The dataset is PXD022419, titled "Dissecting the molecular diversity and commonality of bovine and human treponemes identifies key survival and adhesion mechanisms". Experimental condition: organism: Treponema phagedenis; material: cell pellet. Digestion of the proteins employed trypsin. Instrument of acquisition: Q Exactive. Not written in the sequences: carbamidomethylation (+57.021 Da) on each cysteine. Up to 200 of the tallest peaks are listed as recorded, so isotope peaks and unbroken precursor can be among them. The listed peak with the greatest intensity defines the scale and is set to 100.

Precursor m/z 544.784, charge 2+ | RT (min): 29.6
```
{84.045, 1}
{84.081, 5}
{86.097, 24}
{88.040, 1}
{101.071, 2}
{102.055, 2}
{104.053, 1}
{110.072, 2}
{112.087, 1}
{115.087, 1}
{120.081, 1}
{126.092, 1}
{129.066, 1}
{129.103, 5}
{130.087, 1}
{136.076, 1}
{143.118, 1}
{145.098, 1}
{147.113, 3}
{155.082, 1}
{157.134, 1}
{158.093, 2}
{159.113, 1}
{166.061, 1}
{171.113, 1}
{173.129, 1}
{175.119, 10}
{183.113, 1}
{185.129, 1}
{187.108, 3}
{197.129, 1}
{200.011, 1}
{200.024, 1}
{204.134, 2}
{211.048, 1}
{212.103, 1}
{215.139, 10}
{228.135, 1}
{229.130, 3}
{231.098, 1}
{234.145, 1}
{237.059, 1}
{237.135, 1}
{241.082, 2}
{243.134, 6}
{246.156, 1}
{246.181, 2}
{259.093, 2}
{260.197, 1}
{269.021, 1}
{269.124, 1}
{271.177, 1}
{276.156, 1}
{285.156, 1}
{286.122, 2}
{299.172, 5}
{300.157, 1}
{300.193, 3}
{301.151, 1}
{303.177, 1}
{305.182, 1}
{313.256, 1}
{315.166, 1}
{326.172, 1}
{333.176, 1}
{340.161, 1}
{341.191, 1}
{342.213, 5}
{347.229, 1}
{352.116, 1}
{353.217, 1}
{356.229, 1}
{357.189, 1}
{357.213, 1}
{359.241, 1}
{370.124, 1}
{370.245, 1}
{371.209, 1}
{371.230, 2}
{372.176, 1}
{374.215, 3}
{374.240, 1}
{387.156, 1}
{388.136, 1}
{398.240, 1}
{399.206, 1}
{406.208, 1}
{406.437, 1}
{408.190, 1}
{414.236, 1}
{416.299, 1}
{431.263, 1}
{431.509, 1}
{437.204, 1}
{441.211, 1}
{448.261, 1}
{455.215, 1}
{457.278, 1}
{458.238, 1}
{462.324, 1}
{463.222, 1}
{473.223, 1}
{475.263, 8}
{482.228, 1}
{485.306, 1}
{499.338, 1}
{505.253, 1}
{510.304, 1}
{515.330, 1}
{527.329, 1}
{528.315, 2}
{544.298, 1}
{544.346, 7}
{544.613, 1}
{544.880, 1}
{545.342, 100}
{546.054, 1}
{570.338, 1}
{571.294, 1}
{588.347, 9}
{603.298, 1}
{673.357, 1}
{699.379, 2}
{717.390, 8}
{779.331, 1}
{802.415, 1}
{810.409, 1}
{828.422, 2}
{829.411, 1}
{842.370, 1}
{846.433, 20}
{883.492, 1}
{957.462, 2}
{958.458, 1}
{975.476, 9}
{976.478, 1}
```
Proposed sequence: IEEELTAQR
P(correct): 99%
PTMs: none | Monoisotopic mass: 1087.5510 Da | Explained intensity: 43% | Order not fixed by the main ion series: none
What each peak is: 84.045 -> E-H2O immonium, 86.097 -> L/I immonium, 101.071 -> Q immonium, 102.055 -> E immonium, 112.087 -> R-NH3 immonium, 158.093 -> y1-NH3, 175.119 -> y1, 215.139 -> a2, 229.130 -> y4-H2O^2, 231.098 -> int EE-CO, 241.082 -> int EE-H2O, 243.134 -> b2, 259.093 -> int EE, 301.151 -> int TAQ, 303.177 -> y2, 357.189 -> y3-NH3, 370.124 -> int EEE-H2O, 372.176 -> b3, 374.215 -> y3, 388.136 -> int EEE, 414.236 -> int LTAQ, 458.238 -> y4-NH3, 473.223 -> int EELT, 475.263 -> y4, 570.338 -> y5-H2O, 588.347 -> y5, 699.379 -> y6-H2O, 717.390 -> y6, 828.422 -> y7-H2O, 829.411 -> y7-NH3, 846.433 -> y7, 957.462 -> y8-H2O, 958.458 -> y8-H2O iso1, 975.476 -> y8, 976.478 -> y8 iso1